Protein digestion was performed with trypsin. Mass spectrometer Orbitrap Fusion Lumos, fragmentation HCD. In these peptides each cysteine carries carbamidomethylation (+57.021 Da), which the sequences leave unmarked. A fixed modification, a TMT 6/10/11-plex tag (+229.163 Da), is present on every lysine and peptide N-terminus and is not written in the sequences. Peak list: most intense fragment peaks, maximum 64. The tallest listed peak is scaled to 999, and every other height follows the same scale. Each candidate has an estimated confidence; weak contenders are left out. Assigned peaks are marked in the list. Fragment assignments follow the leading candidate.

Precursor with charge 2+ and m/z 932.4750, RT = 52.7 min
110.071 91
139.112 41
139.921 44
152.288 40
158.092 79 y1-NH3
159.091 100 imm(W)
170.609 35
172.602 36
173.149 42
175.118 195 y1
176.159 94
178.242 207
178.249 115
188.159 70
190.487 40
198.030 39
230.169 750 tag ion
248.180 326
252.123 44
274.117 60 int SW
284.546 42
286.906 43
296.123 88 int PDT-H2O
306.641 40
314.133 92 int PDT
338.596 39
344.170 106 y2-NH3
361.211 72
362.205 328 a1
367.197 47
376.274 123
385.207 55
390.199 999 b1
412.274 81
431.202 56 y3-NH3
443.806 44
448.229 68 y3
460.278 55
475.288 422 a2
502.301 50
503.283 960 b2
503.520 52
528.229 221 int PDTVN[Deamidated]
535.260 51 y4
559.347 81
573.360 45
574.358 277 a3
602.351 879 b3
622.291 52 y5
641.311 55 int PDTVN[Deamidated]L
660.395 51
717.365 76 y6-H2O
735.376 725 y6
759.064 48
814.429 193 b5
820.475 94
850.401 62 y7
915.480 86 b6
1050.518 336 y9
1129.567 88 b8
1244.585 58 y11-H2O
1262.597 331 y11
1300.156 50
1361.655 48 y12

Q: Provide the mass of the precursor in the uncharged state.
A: It comes to 1862.935 Da, via (m/z − 1.00728) × 2.

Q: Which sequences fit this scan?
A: CLVPDTVN[Deamidated]LSSSWR [99%]

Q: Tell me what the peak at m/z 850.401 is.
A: The peak at m/z 850.401 belongs to y7, i.e. the last 7 residues (NLSSSWR), charge 1+.

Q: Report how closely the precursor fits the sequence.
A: The calculated m/z equals 932.4772; accordingly, the error equals -2.4 ppm.